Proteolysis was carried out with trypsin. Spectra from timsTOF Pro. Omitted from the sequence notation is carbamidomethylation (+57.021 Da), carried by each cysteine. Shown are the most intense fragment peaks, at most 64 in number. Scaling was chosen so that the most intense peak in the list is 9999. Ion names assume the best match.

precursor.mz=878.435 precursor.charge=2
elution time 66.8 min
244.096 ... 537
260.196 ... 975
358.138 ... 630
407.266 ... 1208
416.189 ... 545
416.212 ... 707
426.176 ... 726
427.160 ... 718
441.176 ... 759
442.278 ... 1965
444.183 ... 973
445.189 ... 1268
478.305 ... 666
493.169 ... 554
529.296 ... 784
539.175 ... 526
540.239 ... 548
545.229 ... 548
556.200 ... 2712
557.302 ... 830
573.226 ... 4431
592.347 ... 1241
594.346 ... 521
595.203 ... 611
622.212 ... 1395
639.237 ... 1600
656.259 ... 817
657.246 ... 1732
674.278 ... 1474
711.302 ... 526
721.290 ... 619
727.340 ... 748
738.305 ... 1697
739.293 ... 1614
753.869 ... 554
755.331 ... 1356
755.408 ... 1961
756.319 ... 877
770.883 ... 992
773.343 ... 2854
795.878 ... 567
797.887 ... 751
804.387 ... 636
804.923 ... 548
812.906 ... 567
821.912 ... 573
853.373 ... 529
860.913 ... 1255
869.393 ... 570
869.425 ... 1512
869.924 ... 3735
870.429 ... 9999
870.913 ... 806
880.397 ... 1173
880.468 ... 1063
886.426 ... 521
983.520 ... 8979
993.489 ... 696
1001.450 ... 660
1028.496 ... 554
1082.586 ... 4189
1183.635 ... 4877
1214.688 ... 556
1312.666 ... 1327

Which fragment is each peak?
y2 +LK 260.196
y3 +F 407.266
y4 +A 478.305
y5 +N 592.347
y6 +Y 755.408
y7 +D 870.429
y8 +I 983.520
y9 +V 1082.586
y10 +T 1183.635
y11 +E 1312.666
y13++ +NN 770.883
b4 444.183
b5 +E 573.226
b6 +T 674.278
b7 +V 773.343
b8 +I 886.426
b9 +D 1001.450
y14-NH3++ 812.906
b4-H2O 426.176
b4-NH3 427.160
b5-NH3 556.200
b6-H2O 656.259
b6-NH3 657.246
b7-H2O 755.331
b7-NH3 756.319
b8-NH3 869.393
a4 416.189
a5 545.229
precursor-H2O++ 869.425
precursor-NH3++ 869.924
int NNE 358.138

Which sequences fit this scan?
NTNNETVIDYNAFLK
Confidence in the match: very high

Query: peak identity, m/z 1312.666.
m/z 1312.666 is assigned as y11, that is, the last 11 residues (ETVIDYNAFLK), charge 1+.

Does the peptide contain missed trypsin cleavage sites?
None were missed.

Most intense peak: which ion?
m/z 870.429: y7, the last 7 residues (DYNAFLK), charge 1+.